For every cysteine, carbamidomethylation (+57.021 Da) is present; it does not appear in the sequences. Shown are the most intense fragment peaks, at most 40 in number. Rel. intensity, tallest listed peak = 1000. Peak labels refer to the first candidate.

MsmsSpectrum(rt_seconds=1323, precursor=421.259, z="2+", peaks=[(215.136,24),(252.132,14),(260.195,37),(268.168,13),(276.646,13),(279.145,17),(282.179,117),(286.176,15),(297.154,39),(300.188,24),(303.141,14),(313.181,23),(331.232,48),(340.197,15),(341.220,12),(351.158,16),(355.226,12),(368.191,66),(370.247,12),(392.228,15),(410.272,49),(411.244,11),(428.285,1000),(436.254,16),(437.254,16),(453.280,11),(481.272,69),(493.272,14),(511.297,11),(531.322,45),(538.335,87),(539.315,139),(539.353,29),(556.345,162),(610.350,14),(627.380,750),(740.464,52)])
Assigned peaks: {"b2+": 215.136, "y2+": 260.195, "b3-H2O+": 268.168, "internal PAL": 282.179, "b3+": 286.176, "internal AQP": 297.154, "y3+": 331.232, "internal AQPA": 368.191, "y4-H2O+": 410.272, "y4+": 428.285, "b5-H2O+": 493.272, "y5-NH3+": 539.315, "y5+": 556.345, "y6-NH3+": 610.350, "y6+": 627.380, "y7+": 740.464}
First choice: TLAQPALK
Estimated probability: 99%
Modifications: none
Molecular formula: C38H68N10O11
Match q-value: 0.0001
Species: Caulobacter vibrioides
Order taken from the database: L7-K8

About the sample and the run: This one is from Caulobacter vibrioides NA1000. Sample details: strain: NA1000; medium: PYE. Proteolysis: trypsin. Acquisition was done on timsTOF Pro.